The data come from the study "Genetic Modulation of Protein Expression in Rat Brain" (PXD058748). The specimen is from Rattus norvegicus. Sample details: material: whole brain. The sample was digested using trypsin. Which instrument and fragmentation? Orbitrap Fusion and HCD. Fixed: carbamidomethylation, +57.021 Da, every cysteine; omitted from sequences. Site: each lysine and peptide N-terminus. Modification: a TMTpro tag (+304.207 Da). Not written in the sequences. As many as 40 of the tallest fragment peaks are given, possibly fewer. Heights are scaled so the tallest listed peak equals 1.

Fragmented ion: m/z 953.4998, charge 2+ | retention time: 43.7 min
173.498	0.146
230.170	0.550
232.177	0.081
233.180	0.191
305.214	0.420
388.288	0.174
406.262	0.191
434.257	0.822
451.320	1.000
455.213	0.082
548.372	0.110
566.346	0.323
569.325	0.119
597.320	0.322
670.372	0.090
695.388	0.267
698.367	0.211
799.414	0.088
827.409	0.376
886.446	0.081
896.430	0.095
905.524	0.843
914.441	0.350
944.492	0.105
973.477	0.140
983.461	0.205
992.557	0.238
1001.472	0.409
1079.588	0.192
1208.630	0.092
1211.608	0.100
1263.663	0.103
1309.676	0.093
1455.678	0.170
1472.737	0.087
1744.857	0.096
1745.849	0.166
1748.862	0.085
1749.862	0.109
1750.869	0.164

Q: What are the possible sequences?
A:
- EYTESSPLEDK (0.99)

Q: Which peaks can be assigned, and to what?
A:
- whole tag, 305.214
- a1, 406.262
- b1, 434.257
- y1, 451.320
- PLED internal, 455.213
- y2, 566.346
- a2, 569.325
- b2, 597.320
- a3, 670.372
- y3, 695.388
- b3, 698.367
- a4, 799.414
- b4, 827.409
- a5, 886.446
- b5-H2O, 896.430
- y5, 905.524
- b5, 914.441
- parent-H2O 2+, 944.492
- a6, 973.477
- b6-H2O, 983.461
- y6, 992.557
- b6, 1001.472
- y7, 1079.588
- y8, 1208.630
- b8, 1211.608
- y9, 1309.676
- b10, 1455.678
- y10, 1472.737

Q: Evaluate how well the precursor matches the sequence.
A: The theoretical m/z is 953.5005, which gives an error of -0.7 ppm.

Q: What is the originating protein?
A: Vacuolar protein sorting 13 homolog A (Vps13a, A0A8I5ZVN0), residues 2998 to 3008 (other genes whose proteins hold it: 2).